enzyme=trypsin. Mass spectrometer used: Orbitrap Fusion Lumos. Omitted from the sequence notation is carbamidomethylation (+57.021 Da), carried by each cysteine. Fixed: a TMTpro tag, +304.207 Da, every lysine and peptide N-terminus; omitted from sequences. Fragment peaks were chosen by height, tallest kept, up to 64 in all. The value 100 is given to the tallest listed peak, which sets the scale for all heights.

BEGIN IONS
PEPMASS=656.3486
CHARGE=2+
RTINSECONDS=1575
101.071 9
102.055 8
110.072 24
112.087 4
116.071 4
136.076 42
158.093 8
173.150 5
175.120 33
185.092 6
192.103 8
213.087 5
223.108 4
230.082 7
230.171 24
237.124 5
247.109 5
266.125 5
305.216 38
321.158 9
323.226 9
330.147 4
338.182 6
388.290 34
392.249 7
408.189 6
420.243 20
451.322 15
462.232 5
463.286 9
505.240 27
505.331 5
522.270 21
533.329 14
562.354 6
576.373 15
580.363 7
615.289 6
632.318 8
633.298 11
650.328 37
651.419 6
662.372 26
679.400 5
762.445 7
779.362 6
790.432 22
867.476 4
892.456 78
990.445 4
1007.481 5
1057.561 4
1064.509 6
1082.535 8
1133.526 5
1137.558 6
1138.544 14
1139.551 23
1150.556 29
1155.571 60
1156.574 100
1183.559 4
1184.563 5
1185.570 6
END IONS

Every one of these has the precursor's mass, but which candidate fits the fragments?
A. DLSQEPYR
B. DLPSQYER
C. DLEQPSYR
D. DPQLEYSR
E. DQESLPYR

(C)
The counts of b and y ions that match are 7 for A, 6 for B, 9 for C, 4 for D and 5 for E.

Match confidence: confident
Labelled peaks: 101.071 -> Imm-Q, 102.055 -> Imm-E, 112.087 -> Imm-R-NH3, 136.076 -> Imm-Y, 158.093 -> y1-NH3, 175.120 -> y1, 185.092 -> internal PS, 305.216 -> whole tag, 321.158 -> y2-NH3, 338.182 -> y2, 392.249 -> a1, 408.189 -> y3-NH3, 420.243 -> b1, 505.240 -> y4-NH3, 505.331 -> a2, 522.270 -> y4, 533.329 -> b2, 632.318 -> y5-H2O, 633.298 -> y5-NH3, 650.328 -> y5, 662.372 -> b3, 790.432 -> b4, 892.456 -> y7